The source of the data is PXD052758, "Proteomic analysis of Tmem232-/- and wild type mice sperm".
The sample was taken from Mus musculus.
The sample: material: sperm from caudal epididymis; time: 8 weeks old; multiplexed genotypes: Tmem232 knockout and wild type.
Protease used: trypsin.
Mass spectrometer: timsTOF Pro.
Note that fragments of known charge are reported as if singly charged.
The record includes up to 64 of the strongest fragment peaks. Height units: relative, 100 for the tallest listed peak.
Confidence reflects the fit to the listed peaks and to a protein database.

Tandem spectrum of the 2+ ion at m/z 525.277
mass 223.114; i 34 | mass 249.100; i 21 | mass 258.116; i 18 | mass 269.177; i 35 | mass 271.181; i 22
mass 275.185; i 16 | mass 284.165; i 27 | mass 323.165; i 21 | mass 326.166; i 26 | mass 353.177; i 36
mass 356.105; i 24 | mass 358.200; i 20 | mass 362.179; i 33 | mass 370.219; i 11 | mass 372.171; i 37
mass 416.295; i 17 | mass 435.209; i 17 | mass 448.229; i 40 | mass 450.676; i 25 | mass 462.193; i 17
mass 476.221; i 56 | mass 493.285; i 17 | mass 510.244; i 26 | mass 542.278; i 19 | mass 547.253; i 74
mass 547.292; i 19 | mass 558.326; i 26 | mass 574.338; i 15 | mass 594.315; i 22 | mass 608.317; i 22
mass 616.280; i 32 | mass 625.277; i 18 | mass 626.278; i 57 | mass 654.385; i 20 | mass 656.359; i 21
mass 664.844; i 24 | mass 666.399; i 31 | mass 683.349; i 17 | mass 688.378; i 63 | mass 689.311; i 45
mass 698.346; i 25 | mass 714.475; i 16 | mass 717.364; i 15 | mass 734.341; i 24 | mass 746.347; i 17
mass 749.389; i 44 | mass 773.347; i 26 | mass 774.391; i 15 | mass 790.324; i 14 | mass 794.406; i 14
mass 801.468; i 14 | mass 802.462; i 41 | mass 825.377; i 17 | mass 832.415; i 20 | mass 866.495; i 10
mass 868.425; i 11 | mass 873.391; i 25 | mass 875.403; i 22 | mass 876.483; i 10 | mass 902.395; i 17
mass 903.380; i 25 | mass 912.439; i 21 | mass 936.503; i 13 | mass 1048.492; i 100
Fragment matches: 547.253 b5, 688.378 y6, 476.221 b4, 448.229 a4, 362.179 b3, 249.100 b2, 832.415 b7, 574.338 y5, 801.468 y7
Shortlist: {"(pyro)-QHINAWVAK": "confident, 98%"}
PTMs: cyclisation to pyroglutamate on the N-terminus
Molecular formula: C49H72N14O12
Theoretical neutral mass: 1048.5454 Da
Share of listed intensity explained: 20%
Backbone bonds with an ion: 5 of 8
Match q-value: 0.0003
Measured neutral mass: 1048.539 Da